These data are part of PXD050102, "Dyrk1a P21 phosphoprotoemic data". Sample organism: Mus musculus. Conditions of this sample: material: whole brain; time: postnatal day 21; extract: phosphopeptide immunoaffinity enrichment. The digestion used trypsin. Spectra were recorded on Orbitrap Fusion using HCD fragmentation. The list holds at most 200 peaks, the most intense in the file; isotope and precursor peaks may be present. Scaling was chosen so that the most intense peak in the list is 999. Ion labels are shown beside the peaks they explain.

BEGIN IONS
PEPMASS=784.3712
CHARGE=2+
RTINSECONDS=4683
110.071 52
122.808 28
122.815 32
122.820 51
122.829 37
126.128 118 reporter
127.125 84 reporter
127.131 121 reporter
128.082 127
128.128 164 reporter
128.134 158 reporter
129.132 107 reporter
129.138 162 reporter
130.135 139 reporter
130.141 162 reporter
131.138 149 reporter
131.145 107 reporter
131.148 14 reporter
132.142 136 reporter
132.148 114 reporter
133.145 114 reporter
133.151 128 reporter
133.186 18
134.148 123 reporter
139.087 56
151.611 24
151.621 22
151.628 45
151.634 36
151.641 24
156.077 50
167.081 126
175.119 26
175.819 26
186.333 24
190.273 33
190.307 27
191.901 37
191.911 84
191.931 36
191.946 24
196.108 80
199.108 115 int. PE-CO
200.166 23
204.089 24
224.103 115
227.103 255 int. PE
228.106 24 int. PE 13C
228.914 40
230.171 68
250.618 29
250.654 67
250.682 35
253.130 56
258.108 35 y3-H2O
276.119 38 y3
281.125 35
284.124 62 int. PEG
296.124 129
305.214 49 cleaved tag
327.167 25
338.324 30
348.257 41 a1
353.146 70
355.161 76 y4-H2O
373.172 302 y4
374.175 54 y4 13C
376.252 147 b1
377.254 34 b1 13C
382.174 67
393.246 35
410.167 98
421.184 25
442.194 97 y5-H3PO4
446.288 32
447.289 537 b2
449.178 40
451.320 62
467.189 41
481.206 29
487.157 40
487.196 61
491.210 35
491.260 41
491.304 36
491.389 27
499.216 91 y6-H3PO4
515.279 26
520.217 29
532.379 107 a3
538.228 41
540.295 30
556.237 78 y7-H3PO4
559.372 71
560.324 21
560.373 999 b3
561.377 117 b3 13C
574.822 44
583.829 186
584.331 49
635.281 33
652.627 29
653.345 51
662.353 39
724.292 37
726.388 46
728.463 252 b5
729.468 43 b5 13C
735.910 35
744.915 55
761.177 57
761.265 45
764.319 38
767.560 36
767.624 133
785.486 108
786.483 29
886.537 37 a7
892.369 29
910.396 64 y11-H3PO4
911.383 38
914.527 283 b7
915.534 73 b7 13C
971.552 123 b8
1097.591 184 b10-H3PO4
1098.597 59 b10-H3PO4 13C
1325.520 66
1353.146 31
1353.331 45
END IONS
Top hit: [TMTpro]-AALPAGEGGS[Phospho]PEGA, secure, 99%
PTMs: a TMTpro tag on the N-terminus and phosphorylation on S10
Formula: C57[13C]7H104N15[15N]2O26P
Monoisotopic mass: 1566.7252 Da
Explained intensity: 62%
Bond coverage: 8 of 13
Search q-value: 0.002
Precursor neutral mass: 1566.728 Da
Specificity: one end was not made by the enzyme
Order taken from the database: P4-A5, G6-E7, G9-S10, E12-A14